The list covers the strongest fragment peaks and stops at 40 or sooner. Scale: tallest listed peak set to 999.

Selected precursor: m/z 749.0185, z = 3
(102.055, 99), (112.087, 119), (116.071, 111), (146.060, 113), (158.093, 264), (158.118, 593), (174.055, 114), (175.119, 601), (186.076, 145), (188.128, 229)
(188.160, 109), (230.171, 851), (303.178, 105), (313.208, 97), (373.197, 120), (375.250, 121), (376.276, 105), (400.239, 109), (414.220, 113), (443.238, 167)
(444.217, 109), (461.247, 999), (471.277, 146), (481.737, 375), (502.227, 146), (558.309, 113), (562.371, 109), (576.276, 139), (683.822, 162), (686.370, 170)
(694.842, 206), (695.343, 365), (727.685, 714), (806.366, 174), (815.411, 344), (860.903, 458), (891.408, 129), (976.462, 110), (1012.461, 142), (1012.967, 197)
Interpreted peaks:
y1 +R	175.119
y4 +QSA	461.247
y5 +D	576.276
y7 +TE	806.366
y8++ +R	481.737
y11++ +VW[Trp->Kynurenin]D	683.822
y15++	891.408
y1-NH3	158.093
y4-H2O	443.238
y4-NH3	444.217
b2-CH4SO	400.239
b3-CH4SO	471.277
b4-CH4SO	558.309
b5-CH4SO	686.370
b6-CH4SO	815.411
parent-CH4SO+++	727.685
internal-DRTE	502.227
E immonium	102.055
R-NH3 immonium	112.087
tag ion	230.171
Top candidate: [TMT6plex]-M[Oxidation]SASQEVW[Trp->Kynurenin]DRTEDQSAR (weak, 40%) or other (weak, 60%)

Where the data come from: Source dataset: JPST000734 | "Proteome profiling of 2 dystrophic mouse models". Organism of origin: Mus musculus. The sample: strain: C57BL/6 background; material: tibialis anterior muscle; health: mixed: healthy and Duchenne muscular dystrophy models; multiplexed genotypes: wild type, mdx, mdx52 (3 mice each); fraction: IEF fraction 32. Digestion was done with trypsin. Fragment spectra were generated by HCD and measured on Q Exactive.